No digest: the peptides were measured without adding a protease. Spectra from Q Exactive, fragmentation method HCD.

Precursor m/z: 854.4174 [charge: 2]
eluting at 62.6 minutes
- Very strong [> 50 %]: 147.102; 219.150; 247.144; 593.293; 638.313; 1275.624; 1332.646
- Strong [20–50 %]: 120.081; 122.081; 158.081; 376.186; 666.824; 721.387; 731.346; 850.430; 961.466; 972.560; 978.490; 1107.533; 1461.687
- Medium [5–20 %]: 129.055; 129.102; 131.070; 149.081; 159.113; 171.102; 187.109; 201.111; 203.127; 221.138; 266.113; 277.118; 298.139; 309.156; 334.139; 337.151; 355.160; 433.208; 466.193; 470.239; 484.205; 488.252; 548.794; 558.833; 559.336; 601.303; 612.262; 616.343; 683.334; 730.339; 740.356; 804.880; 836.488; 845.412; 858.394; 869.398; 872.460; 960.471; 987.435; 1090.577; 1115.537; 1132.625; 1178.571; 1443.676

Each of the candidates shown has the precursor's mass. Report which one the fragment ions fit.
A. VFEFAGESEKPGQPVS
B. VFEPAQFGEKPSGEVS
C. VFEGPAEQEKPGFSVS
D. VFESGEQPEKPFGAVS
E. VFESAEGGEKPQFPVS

Which one? C, VFEGPAEQEKPGFSVS. Ion types: b and y; matched: 8 for A, 7 for B, 21 for C, 7 for D and 7 for E.

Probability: 99%
Interpreted peaks:
120.081  Imm-F
187.109  y_2-H2O
219.150  a_2
247.144  b_2
277.118  FE internal
298.139  PAE internal
334.139  FEG internal
355.160  EGPA internal
376.186  b_3
433.208  b_4
488.252  PGFSV internal
593.293  y_6
601.303  b_6
638.313  y_12++
666.824  y_13++
683.334  PAEQEK internal
721.387  y_7
730.339  b_7
731.346  y_14++
804.880  y_15++
845.412  p-H2O++
850.430  y_8
858.394  b_8
960.471  y_9-H2O
961.466  y_9-NH3
978.490  y_9
987.435  b_9
1107.533  y_10
1115.537  b_10
1178.571  y_11
1275.624  y_12
1332.646  y_13
1443.676  y_14-H2O
1461.687  y_14